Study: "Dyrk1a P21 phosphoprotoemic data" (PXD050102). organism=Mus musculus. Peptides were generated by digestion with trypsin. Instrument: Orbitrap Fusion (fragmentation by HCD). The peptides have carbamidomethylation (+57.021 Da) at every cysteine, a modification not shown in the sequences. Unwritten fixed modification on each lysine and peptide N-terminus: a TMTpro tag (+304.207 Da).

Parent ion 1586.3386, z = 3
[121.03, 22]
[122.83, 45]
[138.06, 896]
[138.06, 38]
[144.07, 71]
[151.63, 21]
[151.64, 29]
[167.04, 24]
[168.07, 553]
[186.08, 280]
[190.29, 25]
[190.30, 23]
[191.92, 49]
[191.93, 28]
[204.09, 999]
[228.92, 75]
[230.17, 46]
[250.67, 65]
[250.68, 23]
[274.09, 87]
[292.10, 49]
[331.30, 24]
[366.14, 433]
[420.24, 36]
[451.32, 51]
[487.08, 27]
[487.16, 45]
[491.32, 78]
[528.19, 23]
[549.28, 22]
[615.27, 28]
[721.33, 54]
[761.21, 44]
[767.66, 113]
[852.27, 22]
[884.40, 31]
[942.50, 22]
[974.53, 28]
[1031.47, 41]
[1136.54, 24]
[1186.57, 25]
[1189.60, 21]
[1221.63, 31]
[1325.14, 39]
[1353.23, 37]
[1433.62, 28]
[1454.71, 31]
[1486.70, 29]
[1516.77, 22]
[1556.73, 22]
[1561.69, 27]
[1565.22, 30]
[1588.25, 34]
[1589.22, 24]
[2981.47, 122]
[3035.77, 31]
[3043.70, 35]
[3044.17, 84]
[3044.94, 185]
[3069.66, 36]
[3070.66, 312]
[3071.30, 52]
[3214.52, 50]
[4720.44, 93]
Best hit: DEGDYFCELQVSGANPM[+15.9949]SSNK plus an N-glycan near 1785 Da; its composition is open (prob. 90%)
Fragment annotation: oxonium HexNAc fragment at 138.06; oxonium HexNAc fragment at 144.07; oxonium HexNAc-2H2O at 168.07; oxonium HexNAc-H2O at 186.08; oxonium HexNAc at 204.09; oxonium HexHexNAc at 366.14; b1 at 420.24; y1 at 451.32; oxonium Hex2HexNAc at 528.19; b2 at 549.28; b4 at 721.33; b5 at 884.40; b6 at 1031.47; b9 at 1433.62; Y0++ at 1486.70; b10 at 1561.69; Y1++ at 1588.25